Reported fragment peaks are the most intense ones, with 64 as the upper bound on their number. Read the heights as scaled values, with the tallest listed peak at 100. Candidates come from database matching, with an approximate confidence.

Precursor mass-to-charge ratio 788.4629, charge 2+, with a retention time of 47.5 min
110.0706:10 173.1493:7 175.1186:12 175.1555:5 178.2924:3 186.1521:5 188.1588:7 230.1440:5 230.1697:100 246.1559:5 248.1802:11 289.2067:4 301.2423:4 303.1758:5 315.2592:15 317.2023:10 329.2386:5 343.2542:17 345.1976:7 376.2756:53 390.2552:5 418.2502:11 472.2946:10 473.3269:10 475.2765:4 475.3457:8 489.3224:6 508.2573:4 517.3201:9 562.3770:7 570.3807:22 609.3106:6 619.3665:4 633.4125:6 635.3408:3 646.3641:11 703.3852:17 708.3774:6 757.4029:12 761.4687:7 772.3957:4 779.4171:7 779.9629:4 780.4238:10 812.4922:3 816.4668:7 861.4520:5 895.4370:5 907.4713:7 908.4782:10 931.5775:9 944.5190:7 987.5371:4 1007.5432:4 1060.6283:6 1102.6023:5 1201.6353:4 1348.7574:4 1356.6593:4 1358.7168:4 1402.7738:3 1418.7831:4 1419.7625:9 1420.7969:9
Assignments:
  376.2756 y1 +K(tmt)
  473.3269 y2 +P
  570.3807 y3 +P
  345.1976 b1 +(tmt)-D
  508.2573 b2 +Y
  609.3106 b3 +T
  708.3774 b4 +V
  779.4171 b5 +A
  907.4713 b6 +Q
  317.2023 a1
  230.1697 cleaved tag
Candidates, best first: {"(tmt)-DYTVAQVPPK(tmt)": "firm, 99%"}
Modified residues: a TMT 6/10/11-plex tag on the N-terminus and a TMT 6/10/11-plex tag on K10
Calculated monoisotopic mass: 1574.9074 Da
Precursor mass error: +2.4 ppm
Intensity explained: 39%
Backbone bonds with an ion: 9 of 9
Protein: Potassium channel tetramerisation domain containing 17 (Kctd17, E0CYQ0)
Position in protein: 125-134
Taxon: Mus musculus
Likely co-fragmented peptide: (tmt)-STVEGIQASVK(tmt) (2+), giving b2 418.2502, y2 475.3457, b3 517.3201, y3 562.3770, y4 633.4125, b4 646.3641, b5 703.3852, y5 761.4687, b6 816.4668, y7 931.5775, b7 944.5190

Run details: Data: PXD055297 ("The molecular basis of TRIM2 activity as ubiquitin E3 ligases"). The study's record names Homo sapiens and Mus musculus. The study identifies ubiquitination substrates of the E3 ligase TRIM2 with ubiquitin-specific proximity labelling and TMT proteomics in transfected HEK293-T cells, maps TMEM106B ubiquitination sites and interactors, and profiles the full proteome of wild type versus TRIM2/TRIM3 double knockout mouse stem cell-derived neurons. Recorded for this sample: method: TMT isobaric labelling, high pH reversed-phase fractionation, nanoLC-MS/MS DDA; fraction: fraction 11. Proteins were subjected to digestion with trypsin. Spectra were acquired by HCD fragmentation.